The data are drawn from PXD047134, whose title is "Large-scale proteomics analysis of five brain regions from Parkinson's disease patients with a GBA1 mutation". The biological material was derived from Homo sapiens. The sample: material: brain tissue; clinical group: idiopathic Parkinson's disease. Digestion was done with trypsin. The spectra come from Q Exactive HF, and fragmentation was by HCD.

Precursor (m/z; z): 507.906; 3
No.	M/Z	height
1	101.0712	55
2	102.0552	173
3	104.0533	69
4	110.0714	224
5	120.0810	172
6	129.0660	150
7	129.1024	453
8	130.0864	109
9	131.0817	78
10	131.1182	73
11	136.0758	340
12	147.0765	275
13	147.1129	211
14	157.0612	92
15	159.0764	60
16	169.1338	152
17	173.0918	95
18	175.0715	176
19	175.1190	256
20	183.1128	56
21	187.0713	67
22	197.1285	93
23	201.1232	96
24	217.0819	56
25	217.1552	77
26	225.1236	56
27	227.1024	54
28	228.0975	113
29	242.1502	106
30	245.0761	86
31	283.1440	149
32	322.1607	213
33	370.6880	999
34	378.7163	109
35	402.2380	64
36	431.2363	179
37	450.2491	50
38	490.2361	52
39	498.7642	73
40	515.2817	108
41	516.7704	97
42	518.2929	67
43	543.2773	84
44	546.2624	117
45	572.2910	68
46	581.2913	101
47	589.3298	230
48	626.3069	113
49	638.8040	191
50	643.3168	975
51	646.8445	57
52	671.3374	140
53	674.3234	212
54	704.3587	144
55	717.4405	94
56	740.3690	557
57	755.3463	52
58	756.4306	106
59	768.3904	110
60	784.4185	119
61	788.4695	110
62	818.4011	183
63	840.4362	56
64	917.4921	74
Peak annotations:
175.1190,y1 +R
518.2929,y4 +ETI
589.3298,y5 +A
788.4695,y7 +AK
516.7704,y9(2+) +DE
581.2913,y10(2+) +E
638.8040,y11(2+) +N[Deamidated]
674.3234,y12(2+) +A
175.0715,b2 +SS
450.2491,y8-H2O(2+)
572.2910,y10-H2O(2+)
157.0612,b2-H2O
228.0975,b3-H2O
147.0765,a2
102.0552,imm(E)
Assignment: SSAN[Deamidated]EDEAKAETIR
Confidence in the match: 99%
Modified residues: deamidation on N4
Formula: C60H100N18O28
Monoisotopic mass: 1520.6954 Da
Cleavages seen: 8 of 13
From protein: Synapsin-2 (SYN2, Q92777)
Measured neutral mass: 1520.696 Da